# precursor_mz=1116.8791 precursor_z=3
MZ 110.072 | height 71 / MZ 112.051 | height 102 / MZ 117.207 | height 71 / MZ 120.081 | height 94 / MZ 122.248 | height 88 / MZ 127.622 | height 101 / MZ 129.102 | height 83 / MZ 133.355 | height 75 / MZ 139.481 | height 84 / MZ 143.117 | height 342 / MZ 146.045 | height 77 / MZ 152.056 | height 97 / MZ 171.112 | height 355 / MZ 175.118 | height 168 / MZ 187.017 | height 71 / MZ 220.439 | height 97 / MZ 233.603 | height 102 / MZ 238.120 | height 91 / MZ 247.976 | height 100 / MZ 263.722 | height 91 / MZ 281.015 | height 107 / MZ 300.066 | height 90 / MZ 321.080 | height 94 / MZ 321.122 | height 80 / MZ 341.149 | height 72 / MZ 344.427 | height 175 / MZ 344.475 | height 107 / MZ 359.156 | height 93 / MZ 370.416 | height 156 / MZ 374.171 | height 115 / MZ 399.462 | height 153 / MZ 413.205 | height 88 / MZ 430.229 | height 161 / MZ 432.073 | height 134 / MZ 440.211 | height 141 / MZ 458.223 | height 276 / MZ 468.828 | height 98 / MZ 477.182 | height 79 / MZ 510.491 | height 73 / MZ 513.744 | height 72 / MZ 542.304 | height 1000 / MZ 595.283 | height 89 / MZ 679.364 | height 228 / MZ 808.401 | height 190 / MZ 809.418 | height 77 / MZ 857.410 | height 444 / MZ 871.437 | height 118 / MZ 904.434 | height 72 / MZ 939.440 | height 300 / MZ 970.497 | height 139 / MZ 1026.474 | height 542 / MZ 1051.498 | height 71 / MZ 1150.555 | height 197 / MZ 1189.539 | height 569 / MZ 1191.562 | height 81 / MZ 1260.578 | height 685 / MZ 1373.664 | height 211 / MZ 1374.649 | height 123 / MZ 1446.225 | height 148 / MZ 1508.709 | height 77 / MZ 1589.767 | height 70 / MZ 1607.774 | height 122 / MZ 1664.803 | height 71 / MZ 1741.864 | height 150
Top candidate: AVEGTPFECLKDAFVGPTLIAYSMEHPGAAAR - probable, 90%
Chemical formula: C150H230N38O45S2
Theoretical neutral mass: 3347.6319 Da
Error: -4.9 ppm
Explained intensity: 61%
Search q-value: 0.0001
Source protein: Large ribosomal subunit protein uL10 (rplJ, P0A7J5)
Position in protein: 63-94
Measured neutral mass: 3347.615 Da
Order not shown by the fragments: A1-V2, E3-T5, P6-F14, P17-L19, P27-A31
Fragment annotation:
110.072,immonium H
120.081,immonium F
143.117,a(2)
171.112,b(2)
175.118,y(1)
374.171,internal PFE
430.229,a(5)
440.211,b(5)-H2O
458.223,b(5)
477.182,internal PFEC
513.744,y(10)²⁺
542.304,y(6)
595.283,y(11)²⁺
679.364,y(7)
808.401,y(8)
871.437,y(17)²⁺
939.440,y(9)
1026.474,y(10)
1189.539,y(11)
1260.578,y(12)
1373.664,y(13)
1446.225,y(27)²⁺
1508.709,b(14)
1589.767,y(30)²⁺
1607.774,b(15)
1664.803,b(16)
1741.864,y(17)

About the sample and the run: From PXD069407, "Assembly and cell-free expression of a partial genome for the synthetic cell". A multicistronic plasmid carrying several genes relevant to a synthetic cell, forming a partial minimal genome, was expressed in the recombinant PURE cell-free system. Recorded for this sample: material: cell-free expression reaction (PURE system); time: 16 h at 37 °C; extract: tryptic digest. The protease here was trypsin. The data come from Q Exactive.